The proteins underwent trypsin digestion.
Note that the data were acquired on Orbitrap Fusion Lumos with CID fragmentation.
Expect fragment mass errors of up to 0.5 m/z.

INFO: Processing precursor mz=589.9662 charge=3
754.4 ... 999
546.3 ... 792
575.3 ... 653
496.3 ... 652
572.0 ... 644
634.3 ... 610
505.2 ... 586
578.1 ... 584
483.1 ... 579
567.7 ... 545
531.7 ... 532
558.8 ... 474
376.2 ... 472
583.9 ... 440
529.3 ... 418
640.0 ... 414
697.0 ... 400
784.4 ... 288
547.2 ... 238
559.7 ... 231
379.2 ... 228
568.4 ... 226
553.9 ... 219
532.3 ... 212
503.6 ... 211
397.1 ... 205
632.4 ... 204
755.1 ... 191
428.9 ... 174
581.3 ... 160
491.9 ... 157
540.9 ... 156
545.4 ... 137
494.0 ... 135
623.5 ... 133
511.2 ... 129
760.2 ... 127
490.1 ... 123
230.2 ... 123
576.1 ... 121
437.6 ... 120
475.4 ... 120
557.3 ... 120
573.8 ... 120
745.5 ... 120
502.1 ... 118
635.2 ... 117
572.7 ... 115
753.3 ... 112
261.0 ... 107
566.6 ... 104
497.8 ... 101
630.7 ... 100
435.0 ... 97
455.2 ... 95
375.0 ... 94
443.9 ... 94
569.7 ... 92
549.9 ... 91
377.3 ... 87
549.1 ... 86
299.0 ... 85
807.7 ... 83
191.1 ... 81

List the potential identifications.
#1 MENDESAK[TMT6plex]EEK[TMT6plex]	confident

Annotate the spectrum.
m/z 754.4: y(9)(2+)
m/z 546.3: y(10)(3+)
m/z 575.3: y(6)(2+)
m/z 496.3: y(4)(2+)
m/z 634.3: y(3)
m/z 505.2: y(2)
m/z 567.7: b(8)(2+)
m/z 531.7: y(5)(2+)
m/z 376.2: y(1)
m/z 583.9: prec-H2O(3+)
m/z 640.0: y(7)(2+)
m/z 697.0: b(10)(2+)
m/z 632.4: b(9)(2+)
m/z 490.1: b(4)
m/z 635.2: y(3)+i
m/z 261.0: b(2)
m/z 375.0: b(3)
m/z 377.3: y(1)+i

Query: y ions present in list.
y1, y2, y3, y4, y5, y6, y7, y9 and y10.

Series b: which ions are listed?
b2, b3, b4, b8, b9 and b10.

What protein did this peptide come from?
Myelin expression factor 2 (MYEF2, Q9P2K5), residues 54 to 64.